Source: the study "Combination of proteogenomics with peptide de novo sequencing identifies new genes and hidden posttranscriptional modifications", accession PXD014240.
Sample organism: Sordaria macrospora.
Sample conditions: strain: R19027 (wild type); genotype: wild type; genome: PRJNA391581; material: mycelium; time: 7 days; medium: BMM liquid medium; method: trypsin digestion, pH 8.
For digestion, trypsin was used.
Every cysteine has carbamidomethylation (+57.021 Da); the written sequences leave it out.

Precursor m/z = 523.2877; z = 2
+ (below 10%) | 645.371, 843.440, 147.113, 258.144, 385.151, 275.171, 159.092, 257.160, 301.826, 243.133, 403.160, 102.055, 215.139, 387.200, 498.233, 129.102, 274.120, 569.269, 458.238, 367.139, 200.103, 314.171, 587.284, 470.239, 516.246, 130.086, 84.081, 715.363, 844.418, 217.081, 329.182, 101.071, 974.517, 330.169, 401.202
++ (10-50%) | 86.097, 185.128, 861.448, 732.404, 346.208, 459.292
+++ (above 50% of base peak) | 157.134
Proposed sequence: ALESWLAQK
Confidence in the match: almost certain, 99%
Modified residues: none | Share of listed intensity explained: 96% | Bond coverage: 7 of 8 | Protein match: Aminoglycoside phosphotransferase domain-containing protein (SMACR_00446, A0A8S8ZSL1) | Taxon: Sordaria macrospora | Observed mass: 1044.561 Da | Residues the ladder does not order: A1-L2
Peak assignments:
y1	147.11
y2	275.17
y3	346.21
y4	459.29
y5	645.37
y6	732.40
y7	861.45
b2	185.13
b3	314.17
b4	401.20
b5	587.28
y1-H2O	129.10
y1-NH3	130.09
y2-H2O	257.16
y2-NH3	258.14
y3-NH3	329.18
y7-H2O	843.44
y7-NH3	844.42
b5-H2O	569.27
a2	157.13
internal AQ	200.10
internal LE-CO	215.14
internal ES	217.08
internal LE	243.13
internal SW	274.12
internal ESW-H2O	385.15
internal SWL	387.20
internal ESW	403.16
internal SWLA	458.24
internal LESW	516.25
Imm-K-NH3	84.08
Imm-L/I	86.10
Imm-Q	101.07
Imm-E	102.06
Imm-W	159.09